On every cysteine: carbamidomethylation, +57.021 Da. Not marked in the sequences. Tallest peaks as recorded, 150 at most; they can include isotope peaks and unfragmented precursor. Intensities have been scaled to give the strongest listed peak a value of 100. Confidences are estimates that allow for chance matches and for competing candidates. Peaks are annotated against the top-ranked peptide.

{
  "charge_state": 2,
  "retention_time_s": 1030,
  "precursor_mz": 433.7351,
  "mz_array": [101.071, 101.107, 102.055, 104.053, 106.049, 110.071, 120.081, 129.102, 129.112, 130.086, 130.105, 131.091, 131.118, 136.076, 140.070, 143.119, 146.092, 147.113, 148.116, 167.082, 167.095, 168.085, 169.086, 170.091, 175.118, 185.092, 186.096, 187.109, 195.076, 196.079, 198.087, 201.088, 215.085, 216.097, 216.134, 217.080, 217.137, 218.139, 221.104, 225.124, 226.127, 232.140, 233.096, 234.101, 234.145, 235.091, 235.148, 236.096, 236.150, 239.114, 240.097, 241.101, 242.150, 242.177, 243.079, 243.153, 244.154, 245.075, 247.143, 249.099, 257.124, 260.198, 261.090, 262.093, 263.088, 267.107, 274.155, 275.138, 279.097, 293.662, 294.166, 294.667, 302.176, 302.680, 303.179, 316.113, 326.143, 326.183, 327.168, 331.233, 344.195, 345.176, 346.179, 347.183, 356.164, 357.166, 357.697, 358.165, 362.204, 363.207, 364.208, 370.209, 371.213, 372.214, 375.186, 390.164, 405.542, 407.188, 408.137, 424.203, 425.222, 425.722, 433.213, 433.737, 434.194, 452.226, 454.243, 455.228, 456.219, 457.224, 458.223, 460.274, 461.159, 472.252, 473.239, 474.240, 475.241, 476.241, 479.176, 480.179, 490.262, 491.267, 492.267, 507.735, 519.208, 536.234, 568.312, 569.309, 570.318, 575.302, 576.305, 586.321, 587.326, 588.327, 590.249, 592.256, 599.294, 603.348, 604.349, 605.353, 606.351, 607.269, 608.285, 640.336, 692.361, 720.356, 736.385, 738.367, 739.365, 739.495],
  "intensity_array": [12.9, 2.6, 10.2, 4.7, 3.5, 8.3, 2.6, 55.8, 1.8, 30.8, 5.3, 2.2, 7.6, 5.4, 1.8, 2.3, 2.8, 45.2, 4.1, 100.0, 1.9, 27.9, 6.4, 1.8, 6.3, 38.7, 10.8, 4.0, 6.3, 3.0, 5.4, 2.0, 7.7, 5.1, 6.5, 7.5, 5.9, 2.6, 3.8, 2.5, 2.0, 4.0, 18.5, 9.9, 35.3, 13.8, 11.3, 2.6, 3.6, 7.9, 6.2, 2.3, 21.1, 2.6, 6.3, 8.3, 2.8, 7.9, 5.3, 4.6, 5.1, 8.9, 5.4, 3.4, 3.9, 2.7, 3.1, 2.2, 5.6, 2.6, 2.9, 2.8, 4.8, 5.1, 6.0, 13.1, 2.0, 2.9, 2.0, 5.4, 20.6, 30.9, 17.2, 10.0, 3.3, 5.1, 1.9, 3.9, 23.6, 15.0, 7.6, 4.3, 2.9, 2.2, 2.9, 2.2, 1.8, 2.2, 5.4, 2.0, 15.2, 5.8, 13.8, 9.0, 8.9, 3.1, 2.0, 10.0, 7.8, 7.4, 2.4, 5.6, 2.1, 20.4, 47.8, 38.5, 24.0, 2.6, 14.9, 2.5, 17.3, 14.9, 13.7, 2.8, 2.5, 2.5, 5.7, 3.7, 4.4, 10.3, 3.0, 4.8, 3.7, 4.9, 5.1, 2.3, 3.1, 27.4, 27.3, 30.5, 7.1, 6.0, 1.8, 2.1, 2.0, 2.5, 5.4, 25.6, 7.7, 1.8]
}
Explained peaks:
ion	m/z
y1 +K	147.113
y2 +I	260.198
y3 +A	331.233
y4 +E	460.274
y5 +D	575.302
y6 +Y	738.367
b3 +KYD	407.188
b4 +E	536.234
b5 +A	607.269
b6 +I	720.356
y1-H2O	129.102
y1-NH3	130.086
b2-H2O	274.155
b2-NH3	275.138
b3-NH3	390.164
b4-NH3	519.208
b5-NH3	590.249
a1	101.107
a6	692.361
precursor-NH3++	425.222
Imm-E	102.055
Imm-Y	136.076
y1-H2O iso1	130.105
y1-NH3 iso1	131.091
y1 iso1	148.116
precursor-NH3++ iso1	425.722
y5 iso1	576.305
y6 iso1	739.365
Likeliest peptide: KYDEAIK, probability 99%
Modified residues: none
Formula: C39H63N9O13
Mass error: +1.3 ppm
Intensity explained: 20%
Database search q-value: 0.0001

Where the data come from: The study covers Homo sapiens and Mus musculus. Sample conditions: material: pancreatic islets. Digestion enzyme: trypsin. Which instrument and fragmentation? Q Exactive and HCD.